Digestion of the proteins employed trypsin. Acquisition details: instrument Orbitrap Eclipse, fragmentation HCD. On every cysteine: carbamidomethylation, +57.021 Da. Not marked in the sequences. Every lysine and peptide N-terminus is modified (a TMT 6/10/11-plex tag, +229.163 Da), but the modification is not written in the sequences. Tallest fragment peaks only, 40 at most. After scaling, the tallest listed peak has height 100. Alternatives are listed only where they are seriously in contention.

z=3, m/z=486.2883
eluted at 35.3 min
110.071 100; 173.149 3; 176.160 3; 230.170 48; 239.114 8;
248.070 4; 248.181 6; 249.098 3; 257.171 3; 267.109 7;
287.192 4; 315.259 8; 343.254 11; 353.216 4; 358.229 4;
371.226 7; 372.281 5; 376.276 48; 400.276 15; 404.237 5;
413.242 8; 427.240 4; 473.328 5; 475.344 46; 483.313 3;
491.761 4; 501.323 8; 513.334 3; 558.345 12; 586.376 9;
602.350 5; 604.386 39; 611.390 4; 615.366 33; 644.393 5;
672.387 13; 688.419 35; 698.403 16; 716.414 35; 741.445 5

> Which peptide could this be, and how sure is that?
LGTGGTHEVK, 0.99

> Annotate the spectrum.
376.28 is y1 +K, 475.34 is y2 +V, 604.39 is y3 +E, 741.45 is y4 +H, 371.23 is y4²⁺, 343.25 is b1 +L, 400.28 is b2 +G, 501.32 is b3 +T, 558.35 is b4 +G, 615.37 is b5 +G, 716.41 is b6 +T, 427.24 is b7²⁺ +H, 491.76 is b8²⁺ +E, 586.38 is y3-H2O, 483.31 is b3-H2O, 698.40 is b6-H2O, 315.26 is a1, 372.28 is a2, 473.33 is a3, 688.42 is a6, 239.11 is int TH, 249.10 is int HE-H2O, 267.11 is int HE, 110.07 is imm H, 230.17 is intact tag

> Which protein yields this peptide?
Microtubule-associated serine/threonine-protein kinase 3 (Mast3, Q3U214), residues 648 to 657.

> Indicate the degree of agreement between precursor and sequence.
Error in ppm: -1.4 (calculated m/z 486.2890).

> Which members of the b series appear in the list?
b1, b2, b3, b4, b5, b6, b7 and b8.